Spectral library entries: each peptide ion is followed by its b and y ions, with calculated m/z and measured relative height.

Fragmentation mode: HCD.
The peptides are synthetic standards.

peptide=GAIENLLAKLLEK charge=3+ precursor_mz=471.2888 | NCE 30
129.07 72 b2
147.11 58 y1
242.15 37 b3
276.16 51 y2
371.19 19 b4
389.24 57 y3
464.32 13 y8²⁺
502.32 100 y4
521.34 58 y9²⁺
585.86 47 y10²⁺
630.42 17 y5
642.40 39 y11²⁺
701.46 29 y6
814.54 22 y7
1041.67 88 y9
1170.71 19 y10

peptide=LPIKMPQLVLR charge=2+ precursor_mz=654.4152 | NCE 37
175.12 11 y1
211.14 38 b2
288.20 2 y2
324.23 5 b3
363.24 5 y6²⁺
387.27 2 y3
452.32 3 b4
492.80 6 y8²⁺
500.36 3 y4
549.35 2 y9²⁺
583.36 6 b5
597.87 6 y10²⁺
628.41 2 y5
725.47 100 y6
856.51 54 y7
984.60 53 y8
1097.69 25 y9
1194.74 6 y10

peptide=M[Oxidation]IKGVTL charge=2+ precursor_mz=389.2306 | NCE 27
132.10 100 y1
233.15 53 y2
261.13 15 b2
323.68 13 b6²⁺
389.22 27 b3
446.24 7 b4
517.33 42 y5
545.31 95 b5
630.42 3 y6
646.36 87 b6

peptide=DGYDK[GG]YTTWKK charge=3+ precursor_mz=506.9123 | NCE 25
147.11 15 y1
173.06 22 b2
275.21 9 y2
281.67 6 y4²⁺
332.19 13 y5²⁺
336.12 9 b3
413.73 11 y6²⁺
451.15 5 b4
461.29 15 y3
534.80 27 y7²⁺
562.33 31 y4
592.31 100 y8²⁺
663.38 32 y5
673.84 92 y9²⁺
693.28 5 b5
702.35 52 y10²⁺
826.45 17 y6
856.35 10 b6

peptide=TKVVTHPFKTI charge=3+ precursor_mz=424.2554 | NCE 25
132.10 9 y1
230.15 27 b2
233.15 10 y2
303.19 39 y5²⁺
329.22 8 b3
333.70 11 b6²⁺
361.24 5 y3
371.72 6 y6²⁺
422.24 13 y7²⁺
428.29 2 b4
455.76 9 b8²⁺
471.77 21 y8²⁺
508.31 4 y4
519.81 10 b9²⁺
521.31 100 y9²⁺
529.33 5 b5
570.33 8 b10²⁺
585.36 9 y10²⁺
605.37 36 y5
666.39 12 b6
742.42 3 y6
843.47 6 y7
910.51 3 b8
942.54 1 y8

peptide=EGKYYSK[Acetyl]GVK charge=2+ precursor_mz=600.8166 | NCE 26
147.11 46 y1
246.18 4 y2
303.20 23 y3
315.17 14 b3
473.31 12 y4
478.23 36 b4
507.78 40 y8²⁺
536.30 69 y9²⁺
560.34 54 y5
641.29 7 b5
723.40 80 y6
886.47 100 y7
1054.52 18 b9

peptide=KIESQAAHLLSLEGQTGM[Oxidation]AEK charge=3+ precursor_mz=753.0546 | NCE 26
147.11 15 y1
242.19 8 b2
276.16 7 y2
347.19 11 y3
371.23 7 b3
433.23 100 b8²⁺
483.71 3 y9²⁺
489.77 84 b9²⁺
494.23 3 y4
546.31 53 b10²⁺
551.25 11 y5
586.32 4 b5
589.83 41 b11²⁺
646.37 17 b12²⁺
652.30 22 y6
710.89 49 b13²⁺
728.39 26 b7
739.40 13 b14²⁺
765.39 5 y14²⁺
780.36 8 y7
800.90 4 y15²⁺
803.43 11 b15²⁺
836.42 7 y16²⁺
837.38 63 y8
853.96 5 b16²⁺
865.45 21 b8
882.47 4 b17²⁺
943.97 7 y18²⁺
955.99 4 b18²⁺
966.42 44 y9
978.54 6 b9
991.50 3 b19²⁺
1008.49 40 y19²⁺
1056.03 7 b20²⁺
1065.03 25 y20²⁺
1079.50 25 y10
1091.62 5 b10
1166.54 52 y11
1279.62 31 y12
1392.70 9 y13

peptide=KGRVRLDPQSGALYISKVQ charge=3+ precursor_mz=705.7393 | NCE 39
147.08 40 y1
246.14 17 y2
299.20 7 b5²⁺
374.24 5 y3
413.26 100 b7²⁺
461.27 2 y4
461.78 2 b8²⁺
525.81 3 b9²⁺
569.33 2 b10²⁺
597.84 8 b11²⁺
633.36 44 b12²⁺
689.90 60 b13²⁺
710.48 2 b6
771.43 52 b14²⁺
825.51 45 b7
827.97 11 b15²⁺
871.49 6 b16²⁺
935.54 6 b17²⁺

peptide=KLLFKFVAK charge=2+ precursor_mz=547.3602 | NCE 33
147.11 40 y1
218.15 36 y2
242.19 17 b2
317.22 15 y3
355.27 15 b3
389.25 11 b6²⁺
426.77 9 y7²⁺
464.29 38 y4
483.31 13 y8²⁺
502.34 15 b4
592.38 28 y5
630.43 9 b5
739.45 57 y6
777.50 6 b6
852.53 100 y7
876.57 11 b7
947.61 13 b8
965.62 47 y8

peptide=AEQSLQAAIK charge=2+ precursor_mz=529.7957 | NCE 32
147.11 40 y1
201.09 72 b2
260.20 20 y2
265.67 1 y5²⁺
322.21 3 y6²⁺
329.15 12 b3
331.23 21 y3
365.73 1 y7²⁺
402.27 45 y4
416.18 5 b4
429.76 8 y8²⁺
530.33 50 y5
643.41 34 y6
657.32 1 b6
728.36 2 b7
730.45 100 y7
799.39 2 b8
858.50 62 y8
987.55 1 y9

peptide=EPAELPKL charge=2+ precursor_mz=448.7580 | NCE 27
132.10 7 y1
260.20 21 y2
298.14 2 b3
335.71 2 y6²⁺
357.25 100 y3
384.24 11 y7²⁺
470.33 49 y4
599.38 13 y5
670.41 35 y6
767.47 1 y7

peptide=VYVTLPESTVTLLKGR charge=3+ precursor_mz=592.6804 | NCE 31
232.14 3 y2
263.14 31 b2
360.24 4 y3
362.21 3 b3
463.26 2 b4
473.32 5 y4
487.80 5 y9²⁺
552.32 3 y10²⁺
586.40 3 y5
600.85 100 y11²⁺
657.39 16 y12²⁺
687.45 13 y6
707.92 9 y13²⁺
757.45 9 y14²⁺
786.52 6 y7
838.98 1 y15²⁺
887.57 6 y8
974.60 14 y9
1103.64 5 y10
1200.69 24 y11
1313.78 1 y12